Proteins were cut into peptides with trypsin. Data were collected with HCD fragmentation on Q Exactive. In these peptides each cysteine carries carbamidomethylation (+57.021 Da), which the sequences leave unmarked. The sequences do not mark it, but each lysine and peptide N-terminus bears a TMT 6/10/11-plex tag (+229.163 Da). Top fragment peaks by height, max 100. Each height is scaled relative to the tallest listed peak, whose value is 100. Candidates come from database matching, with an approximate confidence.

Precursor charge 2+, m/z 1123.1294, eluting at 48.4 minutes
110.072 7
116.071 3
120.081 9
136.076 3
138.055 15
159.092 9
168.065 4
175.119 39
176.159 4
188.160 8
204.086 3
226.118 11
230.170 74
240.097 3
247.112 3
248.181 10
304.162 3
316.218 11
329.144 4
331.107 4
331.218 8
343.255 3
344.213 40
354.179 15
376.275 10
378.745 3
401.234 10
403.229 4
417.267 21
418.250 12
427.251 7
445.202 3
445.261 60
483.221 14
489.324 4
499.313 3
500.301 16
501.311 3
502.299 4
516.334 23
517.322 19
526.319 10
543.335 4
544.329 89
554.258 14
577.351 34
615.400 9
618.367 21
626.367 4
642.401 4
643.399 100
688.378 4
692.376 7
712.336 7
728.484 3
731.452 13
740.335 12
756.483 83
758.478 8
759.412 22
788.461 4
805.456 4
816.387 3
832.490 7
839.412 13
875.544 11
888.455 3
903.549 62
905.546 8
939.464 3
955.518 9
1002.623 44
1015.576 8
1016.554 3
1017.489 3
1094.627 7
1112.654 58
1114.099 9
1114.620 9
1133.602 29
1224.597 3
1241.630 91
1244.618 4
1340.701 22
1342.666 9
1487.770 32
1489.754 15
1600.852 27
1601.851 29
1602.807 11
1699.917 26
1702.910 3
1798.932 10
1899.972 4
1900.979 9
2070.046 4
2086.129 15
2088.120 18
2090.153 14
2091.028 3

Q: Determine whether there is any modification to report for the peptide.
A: None to report.

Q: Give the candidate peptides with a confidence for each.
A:
#1 TSVTLTWDPPLLDGGSK	99%

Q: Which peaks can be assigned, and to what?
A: y1 = 376.275, y4 = 577.351, y5 = 692.376, y6 = 805.456, y9 = 1112.654, b1 = 331.218, b2 = 418.250, b3 = 517.322, b4 = 618.367, b5 = 731.452, b6 = 832.490, b8 = 1133.602, b3-18 = 499.313, a3 = 489.324, p-17(2+) = 1114.620, W immonium = 159.092, whole tag = 230.170
Further peaks fit a co-eluting peptide: NTVVLFVPQQEAWVVER [z=2] - y1 = 175.119, y2 = 304.162, y3 = 403.229, b2 = 445.261, y4 = 502.299, b3 = 544.329, b4 = 643.399, y5 = 688.378, b5 = 756.483, y6 = 759.412, y7 = 888.455, b6 = 903.549, b7 = 1002.623, y10 = 1241.630, y11 = 1340.701, y12 = 1487.770, y13 = 1600.852, y14 = 1699.917